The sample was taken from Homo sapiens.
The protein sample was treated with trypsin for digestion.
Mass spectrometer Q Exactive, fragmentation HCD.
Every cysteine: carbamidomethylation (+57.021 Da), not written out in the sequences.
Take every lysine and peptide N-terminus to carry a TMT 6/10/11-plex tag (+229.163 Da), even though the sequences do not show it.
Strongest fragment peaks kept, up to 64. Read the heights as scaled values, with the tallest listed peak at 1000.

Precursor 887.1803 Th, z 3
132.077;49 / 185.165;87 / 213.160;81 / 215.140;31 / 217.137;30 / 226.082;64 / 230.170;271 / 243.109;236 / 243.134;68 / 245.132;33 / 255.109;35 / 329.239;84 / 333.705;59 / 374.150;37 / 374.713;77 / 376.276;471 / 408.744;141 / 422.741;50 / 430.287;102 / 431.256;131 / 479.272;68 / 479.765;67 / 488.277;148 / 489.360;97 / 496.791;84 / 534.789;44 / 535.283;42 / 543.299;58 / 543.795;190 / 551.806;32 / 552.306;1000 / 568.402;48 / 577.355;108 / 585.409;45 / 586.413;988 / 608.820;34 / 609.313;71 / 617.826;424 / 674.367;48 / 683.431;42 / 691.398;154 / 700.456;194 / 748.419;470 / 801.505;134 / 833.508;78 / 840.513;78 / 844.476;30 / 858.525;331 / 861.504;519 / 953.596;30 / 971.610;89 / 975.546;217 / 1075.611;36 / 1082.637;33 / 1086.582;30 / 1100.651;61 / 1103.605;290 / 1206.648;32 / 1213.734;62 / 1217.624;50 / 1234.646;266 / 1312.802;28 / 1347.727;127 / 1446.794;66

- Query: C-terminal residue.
  K, that is, lysine.

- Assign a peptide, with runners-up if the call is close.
  VTFNGLNQMIVIELGTNPLK [almost certain, 99%]

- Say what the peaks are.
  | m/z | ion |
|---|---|
| 376.276 | y1 |
| 489.360 | y2 |
| 586.413 | y3 |
| 700.456 | y4 |
| 801.505 | y5 |
| 858.525 | y6 |
| 971.610 | y7 |
| 1100.651 | y8 |
| 1213.734 | y9 |
| 1312.802 | y10 |
| 329.239 | b1 |
| 430.287 | b2 |
| 577.355 | b3 |
| 691.398 | b4 |
| 748.419 | b5 |
| 861.504 | b6 |
| 975.546 | b7 |
| 1103.605 | b8 |
| 1234.646 | b9 |
| 1347.727 | b10 |
| 1446.794 | b11 |
| 568.402 | y3-18 |
| 683.431 | y4-17 |
| 840.513 | y6-18 |
| 953.596 | y7-18 |
| 1082.637 | y8-18 |
| 674.367 | b4-17 |
| 844.476 | b6-17 |
| 1086.582 | b8-17 |
| 1217.624 | b9-17 |
| 833.508 | a6 |
| 1075.611 | a8 |
| 1206.648 | a9 |
| 185.165 | IV-28 internal |
| 213.160 | IV internal |
| 215.140 | IE-28 internal |
| 217.137 | MI-28 internal |
| 243.109 | NQ internal |
| 243.134 | IE internal |
| 245.132 | MI internal |
| 374.150 | NQM internal |
| 230.170 | intact tag |

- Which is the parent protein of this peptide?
  Decorin (DCN, P07585), residues 168 to 187.

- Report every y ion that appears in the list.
  y1, y2, y3, y4, y5, y6, y7, y8, y9 and y10.

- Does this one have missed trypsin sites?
  Zero.

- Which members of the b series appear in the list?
  b1, b2, b3, b4, b5, b6, b7, b8, b9, b10 and b11.